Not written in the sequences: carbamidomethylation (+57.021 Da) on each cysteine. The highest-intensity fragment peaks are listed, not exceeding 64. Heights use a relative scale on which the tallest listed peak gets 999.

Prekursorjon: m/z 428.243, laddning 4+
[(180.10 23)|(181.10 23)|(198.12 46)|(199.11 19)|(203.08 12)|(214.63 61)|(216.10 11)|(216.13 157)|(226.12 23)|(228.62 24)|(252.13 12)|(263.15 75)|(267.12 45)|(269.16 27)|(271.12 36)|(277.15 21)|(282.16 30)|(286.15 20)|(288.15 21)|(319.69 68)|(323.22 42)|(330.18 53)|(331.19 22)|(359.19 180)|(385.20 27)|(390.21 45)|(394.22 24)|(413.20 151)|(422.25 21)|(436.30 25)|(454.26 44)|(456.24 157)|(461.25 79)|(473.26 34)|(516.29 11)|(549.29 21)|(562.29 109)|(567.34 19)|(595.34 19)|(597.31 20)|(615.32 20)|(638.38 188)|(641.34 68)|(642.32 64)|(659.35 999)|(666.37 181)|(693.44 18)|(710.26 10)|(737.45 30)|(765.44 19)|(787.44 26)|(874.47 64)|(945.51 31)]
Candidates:
1. AMRPPLVASKPTASQR, 99%
Calculated mass: 1708.9407 Da; Explained intensity: 79%; Backbone bonds with an ion: 12 of 15; Protein match: Uncharacterized protein (LMXM_32_2440, E9B483); Residues: 390-405; Measured neutral mass: 1708.943 Da; Residues whose order the peaks leave open: A1-M2, S14-R16
Annotation:
| m/z | ion |
|---|---|
| 180.10 | b3++ |
| 181.10 | internal PT-H2O |
| 198.12 | internal SK-H2O |
| 199.11 | internal PT |
| 203.08 | b2 |
| 216.10 | internal SQ |
| 216.13 | internal SK |
| 228.62 | b4++ |
| 263.15 | y7+++ |
| 277.15 | b5++ |
| 286.15 | y2-NH3 |
| 288.15 | internal MR |
| 330.18 | y6++ |
| 331.19 | a3 |
| 359.19 | b3 |
| 390.21 | y3 |
| 394.22 | y7++ |
| 456.24 | b4 |
| 461.25 | y4 |
| 473.26 | y9++ |
| 562.29 | y5 |
| 638.38 | a6 |
| 641.34 | y6-H2O |
| 642.32 | y6-NH3 |
| 659.35 | y6 |
| 666.37 | b6 |
| 737.45 | a7 |
| 765.44 | b7 |
| 787.44 | y7 |
| 874.47 | y8 |
| 945.51 | y9 |

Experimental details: The sample material stems from Leishmania mexicana MHOM/GT/2001/U1103. Promastigotes extracted with 1% octylglucoside, then 1M NaCl; flagellar skeletons purified by sucrose gradient centrifugation; FASP tryptic digestion; LC-MS/MS on Q Exactive; label-free quantitation (SINQ). Conditions of this sample: strain: MHOM/GT/2001/U1103 Cas9 T7; material: flagellar skeletons (axonemes) of promastigotes; genotype: parental (Cas9 T7); extract: detergent- and salt-insoluble flagellar skeleton fraction. Enzyme used for proteolysis: trypsin. Precursors were fragmented using HCD; instrument: Q Exactive.